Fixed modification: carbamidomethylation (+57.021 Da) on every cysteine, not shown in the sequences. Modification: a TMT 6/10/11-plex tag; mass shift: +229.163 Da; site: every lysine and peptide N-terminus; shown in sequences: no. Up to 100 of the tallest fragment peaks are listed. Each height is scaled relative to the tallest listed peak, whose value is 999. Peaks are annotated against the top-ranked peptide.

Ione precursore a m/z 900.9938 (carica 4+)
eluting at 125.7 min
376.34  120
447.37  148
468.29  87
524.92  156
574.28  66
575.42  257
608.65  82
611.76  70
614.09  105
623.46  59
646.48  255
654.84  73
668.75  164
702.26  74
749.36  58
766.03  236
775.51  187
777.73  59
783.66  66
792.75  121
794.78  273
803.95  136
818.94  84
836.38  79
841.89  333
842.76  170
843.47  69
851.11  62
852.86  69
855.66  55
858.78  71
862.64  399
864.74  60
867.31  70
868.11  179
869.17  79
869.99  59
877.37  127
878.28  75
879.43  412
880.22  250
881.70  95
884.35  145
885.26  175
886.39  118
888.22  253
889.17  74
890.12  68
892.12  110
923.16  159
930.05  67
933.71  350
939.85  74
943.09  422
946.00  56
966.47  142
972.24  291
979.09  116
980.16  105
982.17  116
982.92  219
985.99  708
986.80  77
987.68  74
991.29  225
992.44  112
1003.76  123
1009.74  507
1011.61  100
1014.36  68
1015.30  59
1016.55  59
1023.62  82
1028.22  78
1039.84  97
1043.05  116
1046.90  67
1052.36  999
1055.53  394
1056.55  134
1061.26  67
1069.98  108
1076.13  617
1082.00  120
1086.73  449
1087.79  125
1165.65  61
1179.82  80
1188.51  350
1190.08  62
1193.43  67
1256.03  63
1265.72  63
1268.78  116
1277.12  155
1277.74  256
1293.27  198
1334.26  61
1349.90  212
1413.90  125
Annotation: y1 at 376.34 | y2 at 447.37 | b6(2+) at 468.29 | b7(2+) at 524.92 | y3 at 575.42 | y9(2+) at 614.09 | y4 at 646.48 | y5 at 775.51 | b19(3+) at 792.75 | b21(3+) at 862.64 | b13(2+) at 888.22 | b23(3+) at 943.09 | b24(3+) at 985.99 | b25(3+) at 1009.74 | y7 at 1016.55 | b26(3+) at 1052.36 | b27(3+) at 1076.13 | b19(2+) at 1188.51 | y19(2+) at 1193.43 | y21(2+) at 1277.12 | b21(2+) at 1293.27 | b22(2+) at 1349.90 | b23(2+) at 1413.90
Rank 1: TPLQHELPAWSERPPTFGTPLLQEAQAK
Assignment confidence: 99%
PTMs: only the fixed ones
Monoisotopic mass: 3599.9506 Da
Precursor error: -1.2 ppm
Matched intensity: 40%
Cleavages seen: 12 of 27
Protein's organism: Homo sapiens
Neutral mass: 3599.946 Da

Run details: The analysed material came from Homo sapiens. The proteins underwent trypsin digestion. Data were collected with CID fragmentation on Orbitrap Fusion Lumos. MS2 resolution: low (0.5 m/z tolerance).